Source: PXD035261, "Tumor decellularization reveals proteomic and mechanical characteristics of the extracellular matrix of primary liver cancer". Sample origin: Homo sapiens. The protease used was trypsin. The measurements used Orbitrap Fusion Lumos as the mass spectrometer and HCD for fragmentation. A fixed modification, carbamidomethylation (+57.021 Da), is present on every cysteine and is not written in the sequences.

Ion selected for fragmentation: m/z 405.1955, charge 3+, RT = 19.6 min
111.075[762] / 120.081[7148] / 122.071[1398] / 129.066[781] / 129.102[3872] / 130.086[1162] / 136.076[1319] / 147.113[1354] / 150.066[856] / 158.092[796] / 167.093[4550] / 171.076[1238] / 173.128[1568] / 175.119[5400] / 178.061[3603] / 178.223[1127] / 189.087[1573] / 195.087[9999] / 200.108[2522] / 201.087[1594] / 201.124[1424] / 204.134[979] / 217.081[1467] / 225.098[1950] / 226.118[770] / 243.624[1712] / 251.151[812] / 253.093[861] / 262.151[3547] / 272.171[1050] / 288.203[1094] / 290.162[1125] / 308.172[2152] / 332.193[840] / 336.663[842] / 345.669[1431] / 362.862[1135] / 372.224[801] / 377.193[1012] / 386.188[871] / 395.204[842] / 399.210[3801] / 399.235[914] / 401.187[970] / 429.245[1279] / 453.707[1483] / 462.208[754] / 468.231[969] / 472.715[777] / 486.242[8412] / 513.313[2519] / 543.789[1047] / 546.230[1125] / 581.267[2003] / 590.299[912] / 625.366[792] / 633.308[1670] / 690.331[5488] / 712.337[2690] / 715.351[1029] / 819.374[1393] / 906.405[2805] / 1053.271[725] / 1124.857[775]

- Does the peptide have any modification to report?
  The answer is no.

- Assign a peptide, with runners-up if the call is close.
  GHLSEGFSHSR
Assignment confidence: confident, 99%

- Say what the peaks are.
  120.081	Imm-F
158.092	y1-NH3
167.093	a2
173.128	LS-CO internal
175.119	y1
189.087	SE-CO internal
195.087	b2
200.108	y3++
201.124	LS internal
217.081	SE internal
225.098	SH internal
243.624	y4++
251.151	HL internal
262.151	y2
290.162	b3-H2O
308.172	b3
336.663	y6-H2O++
345.669	y6++
377.193	b4-H2O
386.188	y10+++
395.204	b4
399.210	y3
401.187	y7-H2O++
453.707	y8++
468.231	y4-H2O
486.242	y4
581.267	b6
633.308	y5
690.331	y6
819.374	y7
906.405	y8